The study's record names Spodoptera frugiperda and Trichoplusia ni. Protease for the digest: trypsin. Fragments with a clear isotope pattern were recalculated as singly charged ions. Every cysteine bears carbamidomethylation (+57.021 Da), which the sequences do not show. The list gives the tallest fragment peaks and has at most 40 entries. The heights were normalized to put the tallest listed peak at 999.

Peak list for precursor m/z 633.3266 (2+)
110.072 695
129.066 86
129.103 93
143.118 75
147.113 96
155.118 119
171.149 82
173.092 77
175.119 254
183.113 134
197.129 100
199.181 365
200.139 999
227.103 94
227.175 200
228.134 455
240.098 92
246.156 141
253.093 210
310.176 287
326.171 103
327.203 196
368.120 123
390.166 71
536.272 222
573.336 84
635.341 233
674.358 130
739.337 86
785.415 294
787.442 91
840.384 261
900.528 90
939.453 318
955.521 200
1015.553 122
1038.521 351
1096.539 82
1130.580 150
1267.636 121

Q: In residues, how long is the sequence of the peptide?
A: It contains 11 residues.

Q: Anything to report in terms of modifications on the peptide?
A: No modification to report.

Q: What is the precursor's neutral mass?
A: Applying (m/z − 1.00728) × 2 yields 1264.639 Da.

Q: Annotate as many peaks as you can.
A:
y1: 175.119
a2: 200.139
b2: 228.134
y2: 246.156
b3-NH3: 310.176
b3: 327.203
y6: 739.337
y7: 840.384
y8: 939.453
y9: 1038.521

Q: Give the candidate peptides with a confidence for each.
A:
1) NIVVTSNYEAR	99%

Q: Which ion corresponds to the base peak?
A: Identity of m/z 200.139: a2 - the first 2 residues (NI), charge 1+, minus CO.

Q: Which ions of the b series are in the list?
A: b2 and b3.

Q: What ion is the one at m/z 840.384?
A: Ion y7 is the peak at m/z 840.384: the last 7 residues (TSNYEAR), charge 1+.

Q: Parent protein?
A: DNA polymerase iota (LOC118275447, A0A9R0DDF4, Spodoptera frugiperda), residues 55 to 65 (not unique: other genes encoding it, 2).